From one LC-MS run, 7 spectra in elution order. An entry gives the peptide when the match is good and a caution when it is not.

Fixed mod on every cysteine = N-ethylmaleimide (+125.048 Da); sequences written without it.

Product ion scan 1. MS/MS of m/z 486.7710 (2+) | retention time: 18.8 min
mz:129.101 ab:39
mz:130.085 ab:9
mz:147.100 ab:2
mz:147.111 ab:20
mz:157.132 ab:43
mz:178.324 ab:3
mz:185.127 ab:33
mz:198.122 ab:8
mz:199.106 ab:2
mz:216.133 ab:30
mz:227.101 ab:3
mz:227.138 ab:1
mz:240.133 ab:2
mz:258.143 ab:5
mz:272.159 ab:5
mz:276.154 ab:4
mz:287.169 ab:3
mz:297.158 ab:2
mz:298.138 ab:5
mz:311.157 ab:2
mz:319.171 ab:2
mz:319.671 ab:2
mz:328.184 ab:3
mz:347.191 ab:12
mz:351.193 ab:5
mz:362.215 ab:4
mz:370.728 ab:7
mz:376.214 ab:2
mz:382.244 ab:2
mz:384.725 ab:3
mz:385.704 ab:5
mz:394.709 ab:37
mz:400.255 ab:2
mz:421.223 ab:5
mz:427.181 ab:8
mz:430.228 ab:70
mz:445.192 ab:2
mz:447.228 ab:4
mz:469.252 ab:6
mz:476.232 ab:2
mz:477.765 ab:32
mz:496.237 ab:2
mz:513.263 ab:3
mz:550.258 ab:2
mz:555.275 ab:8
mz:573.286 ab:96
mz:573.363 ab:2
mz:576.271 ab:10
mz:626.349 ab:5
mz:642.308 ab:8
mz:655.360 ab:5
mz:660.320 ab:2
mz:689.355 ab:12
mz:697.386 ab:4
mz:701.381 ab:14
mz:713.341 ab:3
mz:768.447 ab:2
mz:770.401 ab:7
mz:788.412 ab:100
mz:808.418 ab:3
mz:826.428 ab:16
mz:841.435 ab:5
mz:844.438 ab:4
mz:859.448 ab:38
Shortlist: {"LASKPEAEK": 0.99}
Elemental formula: C42H73N11O15
Calculated monoisotopic mass: 971.5288 Da
Precursor mass error: -1.3 ppm
Explained intensity: 87%
Measured neutral mass: 971.527 Da
Annotation:
| m/z | ion |
|---|---|
| 129.101 | y1-18 |
| 130.085 | y1-17 |
| 147.111 | y1 |
| 157.132 | a2 |
| 185.127 | b2 |
| 198.122 | internal-SK-18 |
| 199.106 | internal-PE-28 |
| 216.133 | internal-SK |
| 227.101 | internal-PE |
| 258.143 | y2-18 |
| 272.159 | b3 |
| 276.154 | y2 |
| 287.169 | internal-ASK |
| 298.138 | internal-PEA |
| 347.191 | y3 |
| 351.193 | y6^2 |
| 382.244 | b4-18 |
| 385.704 | y7-18^2 |
| 394.709 | y7^2 |
| 400.255 | b4 |
| 421.223 | y8-18^2 |
| 427.181 | internal-PEAE |
| 430.228 | y8^2 |
| 476.232 | y4 |
| 477.765 | p-18^2 |
| 555.275 | y5-18 |
| 573.286 | y5 |
| 626.349 | b6 |
| 697.386 | b7 |
| 701.381 | y6 |
| 770.401 | y7-18 |
| 788.412 | y7 |
| 808.418 | b8-18 |
| 826.428 | b8 |
| 841.435 | y8-18 |
| 859.448 | y8 |

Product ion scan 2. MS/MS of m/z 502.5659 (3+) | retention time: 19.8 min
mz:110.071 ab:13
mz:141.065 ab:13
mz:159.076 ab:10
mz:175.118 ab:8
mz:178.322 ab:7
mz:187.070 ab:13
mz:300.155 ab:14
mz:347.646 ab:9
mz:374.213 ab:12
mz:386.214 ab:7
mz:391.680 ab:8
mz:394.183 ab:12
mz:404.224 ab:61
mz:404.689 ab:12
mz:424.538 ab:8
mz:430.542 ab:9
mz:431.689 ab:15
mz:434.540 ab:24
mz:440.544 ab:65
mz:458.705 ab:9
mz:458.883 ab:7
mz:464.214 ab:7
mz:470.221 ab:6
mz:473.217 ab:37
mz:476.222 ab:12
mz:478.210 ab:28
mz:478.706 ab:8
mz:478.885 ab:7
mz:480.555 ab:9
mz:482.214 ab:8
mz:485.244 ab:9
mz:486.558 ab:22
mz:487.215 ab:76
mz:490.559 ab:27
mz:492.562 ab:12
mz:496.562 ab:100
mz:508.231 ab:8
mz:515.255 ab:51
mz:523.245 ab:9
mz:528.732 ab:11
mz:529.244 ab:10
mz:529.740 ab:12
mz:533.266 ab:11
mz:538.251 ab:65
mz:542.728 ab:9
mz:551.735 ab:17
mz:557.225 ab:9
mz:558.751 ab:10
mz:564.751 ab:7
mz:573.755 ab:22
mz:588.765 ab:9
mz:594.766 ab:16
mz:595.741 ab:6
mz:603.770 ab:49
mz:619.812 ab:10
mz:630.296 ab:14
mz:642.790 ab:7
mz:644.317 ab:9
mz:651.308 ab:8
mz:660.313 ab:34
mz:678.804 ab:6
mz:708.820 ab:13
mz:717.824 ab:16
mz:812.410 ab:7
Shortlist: {"ADLMGRPAHESAAR plus an aluminium ion in place of three protons (+23.958 Da), site not determined": 0.90}
Measured neutral mass: 1504.676 Da
Annotation:
| m/z | ion |
|---|---|
| 110.071 | H immonium |
| 159.076 | a2 |
| 175.118 | y1 |
| 187.070 | b2 |
| 300.155 | b3 |
| 347.646 | y6^2 |
| 386.214 | y4-18 |
| 404.224 | y4 |
| 431.689 | y8^2 |
| 440.544 | y12^3 |
| 478.885 | y13^3 |
| 496.562 | p-18^3 |
| 529.244 | y10-18^2 |
| 529.740 | y10-17^2 |
| 538.251 | y10^2 |
| 542.728 | b10-18^2 |
| 551.735 | b10^2 |
| 557.225 | y5 |
| 594.766 | y11-18^2 |
| 603.770 | y11^2 |
| 644.317 | b6 |
| 651.308 | y12-18^2 |
| 660.313 | y12^2 |
| 708.820 | y13-18^2 |
| 717.824 | y13^2 |
| 812.410 | b8 |

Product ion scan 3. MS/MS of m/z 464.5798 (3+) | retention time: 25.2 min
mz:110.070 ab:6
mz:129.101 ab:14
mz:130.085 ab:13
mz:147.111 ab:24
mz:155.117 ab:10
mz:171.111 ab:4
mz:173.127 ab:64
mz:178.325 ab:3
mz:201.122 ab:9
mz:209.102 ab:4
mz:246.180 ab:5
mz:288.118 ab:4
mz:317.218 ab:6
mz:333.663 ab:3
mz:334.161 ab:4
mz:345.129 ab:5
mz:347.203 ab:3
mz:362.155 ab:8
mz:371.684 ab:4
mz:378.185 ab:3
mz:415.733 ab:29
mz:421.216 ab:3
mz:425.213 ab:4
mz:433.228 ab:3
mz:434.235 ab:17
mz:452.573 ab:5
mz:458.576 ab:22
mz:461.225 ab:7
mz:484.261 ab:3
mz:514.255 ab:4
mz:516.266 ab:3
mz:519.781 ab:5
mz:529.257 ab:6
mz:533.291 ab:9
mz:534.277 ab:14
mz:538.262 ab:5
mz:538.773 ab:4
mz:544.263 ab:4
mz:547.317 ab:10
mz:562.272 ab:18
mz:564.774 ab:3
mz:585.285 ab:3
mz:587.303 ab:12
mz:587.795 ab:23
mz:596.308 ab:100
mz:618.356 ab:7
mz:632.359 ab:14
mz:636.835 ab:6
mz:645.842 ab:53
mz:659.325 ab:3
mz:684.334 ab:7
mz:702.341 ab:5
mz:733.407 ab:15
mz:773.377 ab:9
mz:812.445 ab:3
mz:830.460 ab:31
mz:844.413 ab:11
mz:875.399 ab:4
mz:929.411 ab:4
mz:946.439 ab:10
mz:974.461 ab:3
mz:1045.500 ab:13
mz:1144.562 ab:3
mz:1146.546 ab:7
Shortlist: {"TVH(ox)AHPTVSEAVK": 0.90}
Elemental formula: C60H98N18O20
Calculated monoisotopic mass: 1390.7205 Da
Precursor mass error: -2.1 ppm
Explained intensity: 79%
Measured neutral mass: 1390.718 Da
Annotation:
| m/z | ion |
|---|---|
| 110.070 | H immonium |
| 129.101 | y1-18 |
| 130.085 | y1-17 |
| 147.111 | y1 |
| 171.111 | internal-AV |
| 173.127 | a2 |
| 201.122 | b2 |
| 209.102 | internal-AH |
| 246.180 | y2 |
| 288.118 | internal-SEA |
| 317.218 | y3 |
| 362.155 | internal-H(ox)AH |
| 371.684 | b7-18^2 |
| 415.733 | y8^2 |
| 421.216 | b8-18^2 |
| 425.213 | b4 |
| 458.576 | p-18^3 |
| 461.225 | internal-VH(ox)AH |
| 484.261 | y9^2 |
| 516.266 | y5-17 |
| 519.781 | y10^2 |
| 529.257 | b10-18^2 |
| 533.291 | y5 |
| 534.277 | a5 |
| 538.262 | b10^2 |
| 544.263 | b5-18 |
| 562.272 | b5 |
| 564.774 | b11-18^2 |
| 585.285 | internal-PTVSEA |
| 587.303 | y11-18^2 |
| 587.795 | y11-17^2 |
| 596.308 | y11^2 |
| 632.359 | y6 |
| 636.835 | y12-18^2 |
| 645.842 | y12^2 |
| 659.325 | b6 |
| 733.407 | y7 |
| 812.445 | y8-18 |
| 830.460 | y8 |
| 1146.546 | b11 |

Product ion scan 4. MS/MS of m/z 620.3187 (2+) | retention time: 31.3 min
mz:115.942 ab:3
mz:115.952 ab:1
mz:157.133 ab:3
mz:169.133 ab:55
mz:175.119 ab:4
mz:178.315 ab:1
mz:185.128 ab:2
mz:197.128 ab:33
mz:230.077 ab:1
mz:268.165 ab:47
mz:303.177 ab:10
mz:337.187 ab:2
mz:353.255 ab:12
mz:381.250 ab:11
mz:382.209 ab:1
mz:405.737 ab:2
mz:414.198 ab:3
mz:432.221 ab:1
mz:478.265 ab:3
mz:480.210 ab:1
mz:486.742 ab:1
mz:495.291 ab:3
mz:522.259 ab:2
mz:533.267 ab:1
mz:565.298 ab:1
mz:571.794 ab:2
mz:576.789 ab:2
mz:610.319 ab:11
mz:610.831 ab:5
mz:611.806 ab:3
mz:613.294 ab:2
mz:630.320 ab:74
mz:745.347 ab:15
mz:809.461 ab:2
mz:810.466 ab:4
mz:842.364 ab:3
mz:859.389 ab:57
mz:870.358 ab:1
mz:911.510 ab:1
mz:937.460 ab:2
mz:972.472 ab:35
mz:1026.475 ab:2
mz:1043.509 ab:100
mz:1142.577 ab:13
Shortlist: {"PVAINDPTEQR": 0.99}
Elemental formula: C52H86N16O19
Calculated monoisotopic mass: 1238.6255 Da
Precursor mass error: -2.2 ppm
Explained intensity: 95%
Measured neutral mass: 1238.623 Da
Annotation:
| m/z | ion |
|---|---|
| 157.133 | internal-AI-28 |
| 169.133 | a2 |
| 175.119 | y1 |
| 185.128 | internal-AI |
| 197.128 | b2 |
| 230.077 | internal-ND |
| 268.165 | b3 |
| 303.177 | y2 |
| 353.255 | a4 |
| 381.250 | b4 |
| 414.198 | internal-AIND |
| 432.221 | y3 |
| 478.265 | b5-17 |
| 486.742 | y8^2 |
| 495.291 | b5 |
| 522.259 | y9^2 |
| 533.267 | y4 |
| 571.794 | y10^2 |
| 610.319 | b6 |
| 611.806 | p-17^2 |
| 613.294 | y5-17 |
| 630.320 | y5 |
| 745.347 | y6 |
| 842.364 | y7-17 |
| 859.389 | y7 |
| 937.460 | b9 |
| 972.472 | y8 |
| 1026.475 | y9-17 |
| 1043.509 | y9 |
| 1142.577 | y10 |

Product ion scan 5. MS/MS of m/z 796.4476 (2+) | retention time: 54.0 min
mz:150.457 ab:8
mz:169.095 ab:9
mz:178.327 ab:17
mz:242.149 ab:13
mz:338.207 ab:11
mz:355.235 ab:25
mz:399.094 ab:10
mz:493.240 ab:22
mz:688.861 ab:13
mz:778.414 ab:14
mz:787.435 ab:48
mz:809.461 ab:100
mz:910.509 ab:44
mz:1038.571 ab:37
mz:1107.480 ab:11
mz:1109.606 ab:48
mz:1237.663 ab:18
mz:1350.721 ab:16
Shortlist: {"QLLQAQTPPNLAAAR": 0.90}
Elemental formula: C69H118N22O21
Calculated monoisotopic mass: 1590.8842 Da
Precursor mass error: -2.2 ppm
Explained intensity: 64%
Measured neutral mass: 1590.881 Da
Annotation:
| m/z | ion |
|---|---|
| 242.149 | b2 |
| 338.207 | b3-17 |
| 355.235 | b3 |
| 809.461 | y8 |
| 910.509 | y9 |
| 1038.571 | y10 |
| 1109.606 | y11 |
| 1237.663 | y12 |

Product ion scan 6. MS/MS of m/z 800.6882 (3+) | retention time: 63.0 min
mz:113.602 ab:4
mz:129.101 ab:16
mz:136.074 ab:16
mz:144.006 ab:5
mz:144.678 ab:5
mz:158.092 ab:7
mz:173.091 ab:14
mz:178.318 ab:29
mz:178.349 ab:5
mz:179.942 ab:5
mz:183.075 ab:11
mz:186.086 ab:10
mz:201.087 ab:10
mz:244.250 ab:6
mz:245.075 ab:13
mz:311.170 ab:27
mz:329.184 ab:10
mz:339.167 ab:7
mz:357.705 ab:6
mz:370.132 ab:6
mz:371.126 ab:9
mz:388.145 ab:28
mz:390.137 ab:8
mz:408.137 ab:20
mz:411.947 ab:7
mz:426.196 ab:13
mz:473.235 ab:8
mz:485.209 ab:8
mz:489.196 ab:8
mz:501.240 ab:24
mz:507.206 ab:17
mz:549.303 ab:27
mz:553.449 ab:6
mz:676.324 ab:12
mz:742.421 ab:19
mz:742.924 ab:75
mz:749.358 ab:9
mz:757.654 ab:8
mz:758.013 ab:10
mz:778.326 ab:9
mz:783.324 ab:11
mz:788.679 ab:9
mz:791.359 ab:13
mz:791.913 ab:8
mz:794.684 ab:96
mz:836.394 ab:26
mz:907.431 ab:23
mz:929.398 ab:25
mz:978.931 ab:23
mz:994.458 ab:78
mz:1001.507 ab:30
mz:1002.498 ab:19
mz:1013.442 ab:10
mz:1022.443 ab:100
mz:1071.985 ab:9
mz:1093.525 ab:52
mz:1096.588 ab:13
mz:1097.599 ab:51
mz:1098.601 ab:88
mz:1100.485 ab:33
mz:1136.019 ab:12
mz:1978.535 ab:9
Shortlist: {"EAGVSVSTEQIEMPLDEQGQSK + a calcium ion in place of two protons (+37.947 Da) (site open)": 0.40, "another sequence or form": 0.60}
Measured neutral mass: 2399.043 Da
Annotation:
| m/z | ion |
|---|---|
| 129.101 | y1-18 |
| 173.091 | a2 |
| 183.075 | b2-18 |
| 201.087 | b2 |
| 339.167 | b4-18 |
| 426.196 | b5-18 |
| 501.240 | y9^2 |
| 676.324 | y6 |
| 791.359 | y7 |
| 794.684 | p-18^3 |
| 929.398 | y16^2 |
| 978.931 | y17^2 |
| 1001.507 | y9 |
| 1013.442 | y18-18^2 |
| 1022.443 | y18^2 |
| 1071.985 | y19^2 |
| 1100.485 | y20^2 |
| 1136.019 | y21^2 |

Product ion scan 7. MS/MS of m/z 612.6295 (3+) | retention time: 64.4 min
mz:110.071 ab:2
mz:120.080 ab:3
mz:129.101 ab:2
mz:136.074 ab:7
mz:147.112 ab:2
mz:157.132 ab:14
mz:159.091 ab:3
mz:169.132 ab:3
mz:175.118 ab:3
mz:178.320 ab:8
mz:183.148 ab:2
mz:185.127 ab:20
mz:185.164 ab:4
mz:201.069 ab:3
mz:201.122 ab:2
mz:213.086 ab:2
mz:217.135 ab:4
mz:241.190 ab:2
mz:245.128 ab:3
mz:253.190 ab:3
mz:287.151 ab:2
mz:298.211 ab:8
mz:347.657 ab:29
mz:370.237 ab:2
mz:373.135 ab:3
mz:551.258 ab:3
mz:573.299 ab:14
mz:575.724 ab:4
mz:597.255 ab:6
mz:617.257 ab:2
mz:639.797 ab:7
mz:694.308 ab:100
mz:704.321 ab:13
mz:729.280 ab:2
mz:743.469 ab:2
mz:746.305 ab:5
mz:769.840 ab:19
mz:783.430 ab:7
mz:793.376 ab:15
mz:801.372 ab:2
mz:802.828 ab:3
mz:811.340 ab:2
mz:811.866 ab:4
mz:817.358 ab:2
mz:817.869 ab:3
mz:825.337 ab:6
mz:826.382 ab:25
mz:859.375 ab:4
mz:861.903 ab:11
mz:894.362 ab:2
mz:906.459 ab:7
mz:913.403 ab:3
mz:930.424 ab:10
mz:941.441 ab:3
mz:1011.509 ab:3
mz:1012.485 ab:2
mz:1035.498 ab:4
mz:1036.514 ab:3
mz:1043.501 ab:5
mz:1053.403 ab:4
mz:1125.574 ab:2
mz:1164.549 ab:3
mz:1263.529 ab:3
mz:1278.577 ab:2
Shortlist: {"LALMENEELVPGHCR": 0.99}
Elemental formula: C78H126N22O25S2
Calculated monoisotopic mass: 1834.8706 Da
Precursor mass error: -2.1 ppm
Explained intensity: 70%
Measured neutral mass: 1834.867 Da
Annotation:
| m/z | ion |
|---|---|
| 110.071 | H immonium |
| 157.132 | a2 |
| 175.118 | y1 |
| 185.127 | b2 |
| 298.211 | b3 |
| 347.657 | y5^2 |
| 373.135 | internal-ENE |
| 551.258 | y13^3 |
| 597.255 | y4 |
| 639.797 | y10^2 |
| 694.308 | y5 |
| 704.321 | y11^2 |
| 769.840 | y12^2 |
| 793.376 | y6 |
| 801.372 | b7 |
| 817.869 | y13-17^2 |
| 826.382 | y13^2 |
| 861.903 | y14^2 |
| 906.459 | y7 |
| 913.403 | b8-17 |
| 930.424 | b8 |
| 1035.498 | y8 |
| 1043.501 | b9 |
| 1164.549 | y9 |
| 1278.577 | y10 |

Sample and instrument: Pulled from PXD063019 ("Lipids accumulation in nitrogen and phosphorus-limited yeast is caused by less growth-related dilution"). Species in the dataset: Yarrowia lipolytica and Rhodotorula toruloides. Sample details: strain: IFO0880; material: cells; method: label-free data-dependent acquisition, Orbitrap Fusion Lumos. Cleavage enzyme: trypsin. Precursors were fragmented using HCD.